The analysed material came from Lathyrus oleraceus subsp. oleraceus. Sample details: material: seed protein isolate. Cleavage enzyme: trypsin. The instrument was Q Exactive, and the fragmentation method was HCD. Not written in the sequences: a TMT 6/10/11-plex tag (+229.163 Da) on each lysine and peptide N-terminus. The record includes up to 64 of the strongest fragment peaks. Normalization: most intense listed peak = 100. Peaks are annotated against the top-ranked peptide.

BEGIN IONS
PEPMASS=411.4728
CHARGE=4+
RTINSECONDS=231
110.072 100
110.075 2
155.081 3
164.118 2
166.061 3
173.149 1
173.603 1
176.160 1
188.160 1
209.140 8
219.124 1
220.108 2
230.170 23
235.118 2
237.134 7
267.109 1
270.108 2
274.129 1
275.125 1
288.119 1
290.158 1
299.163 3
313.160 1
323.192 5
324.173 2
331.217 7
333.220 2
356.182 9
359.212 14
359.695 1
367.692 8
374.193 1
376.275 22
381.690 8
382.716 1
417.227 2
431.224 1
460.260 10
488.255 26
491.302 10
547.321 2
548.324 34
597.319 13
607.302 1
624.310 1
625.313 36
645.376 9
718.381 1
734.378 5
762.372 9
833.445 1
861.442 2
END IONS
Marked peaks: 376.275 is y1, 491.302 is y2, 548.324 is y3, 645.376 is y4, 323.192 is y4++, 359.212 is b1, 488.255 is b2, 625.313 is b3, 313.160 is b3++, 762.372 is b4, 381.690 is b4++, 861.442 is b5, 431.224 is b5++, 382.716 is y5-H2O++, 607.302 is b3-H2O, 331.217 is a1, 460.260 is a2, 597.319 is a3, 734.378 is a4, 833.445 is a5, 155.081 is internal-PG, 209.140 is internal-HV-CO, 235.118 is internal-HP, 237.134 is internal-HV, 267.109 is internal-EH, 270.108 is internal-PGD, 275.125 is internal-HH, 374.193 is internal-HHV, 110.072 is imm(H), 230.170 is intact tag
Peptide: EEHHVHPGDK
Conf.: 0.99
Modifications: only the fixed ones
Molecular formula: C66[13C]8H113N19[15N]2O21
Explained intensity: 88%
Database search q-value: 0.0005